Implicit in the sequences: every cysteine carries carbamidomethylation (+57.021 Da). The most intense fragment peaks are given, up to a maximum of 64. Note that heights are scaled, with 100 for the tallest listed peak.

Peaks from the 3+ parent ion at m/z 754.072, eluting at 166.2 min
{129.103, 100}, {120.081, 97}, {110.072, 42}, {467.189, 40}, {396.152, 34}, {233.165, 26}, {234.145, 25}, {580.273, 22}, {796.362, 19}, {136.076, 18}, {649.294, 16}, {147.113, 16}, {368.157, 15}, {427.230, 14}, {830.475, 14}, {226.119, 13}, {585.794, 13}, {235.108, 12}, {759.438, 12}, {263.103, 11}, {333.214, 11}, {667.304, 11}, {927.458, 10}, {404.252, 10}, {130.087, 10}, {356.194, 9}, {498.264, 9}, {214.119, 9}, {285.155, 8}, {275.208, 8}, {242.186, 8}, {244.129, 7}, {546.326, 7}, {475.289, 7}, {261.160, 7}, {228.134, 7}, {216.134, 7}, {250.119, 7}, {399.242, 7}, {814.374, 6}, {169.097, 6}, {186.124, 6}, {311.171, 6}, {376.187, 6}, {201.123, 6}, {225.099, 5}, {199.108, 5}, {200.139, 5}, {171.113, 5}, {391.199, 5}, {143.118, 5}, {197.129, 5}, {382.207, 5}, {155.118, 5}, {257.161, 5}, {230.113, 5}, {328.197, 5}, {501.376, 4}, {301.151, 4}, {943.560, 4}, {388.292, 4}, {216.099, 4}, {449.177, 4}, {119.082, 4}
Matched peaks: 129.103: y1-H2O; 120.081: imm(F); 110.072: imm(H); 467.189: b4; 396.152: b3; 233.165: FL-CO internal; 234.145: y2; 580.273: b5; 796.362: b7-H2O; 649.294: b6-H2O; 147.113: y1; 368.157: a3; 830.475: y10; 585.794: b10++; 235.108: SF internal; 759.438: y9; 263.103: DF internal; 333.214: y3; 667.304: b6; 927.458: b8; 404.252: y4; 130.087: y1-NH3; 214.119: GGV internal; 285.155: AGGV internal; 242.186: LK internal; 244.129: KD internal; 546.326: y6; 475.289: y5; 261.160: FL internal; 228.134: GVA internal; 216.134: y2-H2O; 814.374: b7; 376.187: DFL internal; 201.123: LS internal; 171.113: VA internal; 391.199: KDF internal; 143.118: VA-CO internal; 943.560: y11; 449.177: b4-H2O
Best match: [Acetyl]-TDHALSFLKDFLAGGVAAAVSK (0.99)
Elemental formula: C103H162N26O31
Species: Felis catus

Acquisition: Sample organism: Felis catus. Sample details: material: brain tissue; health: healthy. Enzyme used for proteolysis: trypsin. The instrument in this experiment was Q Exactive HF; ions were fragmented by HCD.